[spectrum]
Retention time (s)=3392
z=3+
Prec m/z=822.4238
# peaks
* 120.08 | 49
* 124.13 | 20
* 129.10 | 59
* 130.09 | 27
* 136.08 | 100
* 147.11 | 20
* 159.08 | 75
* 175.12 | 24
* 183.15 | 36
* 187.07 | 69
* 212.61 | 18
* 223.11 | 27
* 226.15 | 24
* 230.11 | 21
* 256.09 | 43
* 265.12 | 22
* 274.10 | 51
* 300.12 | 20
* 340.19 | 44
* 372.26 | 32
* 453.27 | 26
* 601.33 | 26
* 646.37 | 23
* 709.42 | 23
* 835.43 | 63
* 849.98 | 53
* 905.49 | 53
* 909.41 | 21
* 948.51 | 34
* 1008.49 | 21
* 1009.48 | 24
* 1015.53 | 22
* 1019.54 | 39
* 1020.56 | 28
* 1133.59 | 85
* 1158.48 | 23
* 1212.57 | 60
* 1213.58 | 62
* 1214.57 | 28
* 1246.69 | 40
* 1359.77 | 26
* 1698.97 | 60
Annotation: {"120.08": "imm. F", "129.10": "y1-H2O", "130.09": "y1-NH3", "136.08": "imm. Y", "147.11": "y1", "159.08": "a2", "187.07": "b2", "226.15": "internal-PK", "230.11": "internal-TQ", "256.09": "b3-H2O", "265.12": "internal-YT", "274.10": "b3", "340.19": "internal-PLE", "372.26": "y3", "453.27": "internal-PLEL", "601.33": "y5", "835.43": "y7", "849.98": "y15(2+)", "905.49": "y16-NH3(2+)", "948.51": "y8", "1019.54": "y9", "1133.59": "y10", "1246.69": "y11", "1359.77": "y12"}
What it could be:
1. DASYTTQPLELLNALSFDNPKK [almost certain, 99%]
Chemical formula: C110H173N27O37 | Calculated monoisotopic mass: 2464.2486 Da | Intensity explained: 67% | Bond coverage: 12 of 21 | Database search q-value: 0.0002 | Precursor neutral mass: 2464.250 Da

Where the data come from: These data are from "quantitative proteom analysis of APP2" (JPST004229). Organism of origin: Arabidopsis thaliana. The proteins had been digested by trypsin. For these measurements the instrument was Orbitrap Exploris 480 and fragmentation was done by HCD.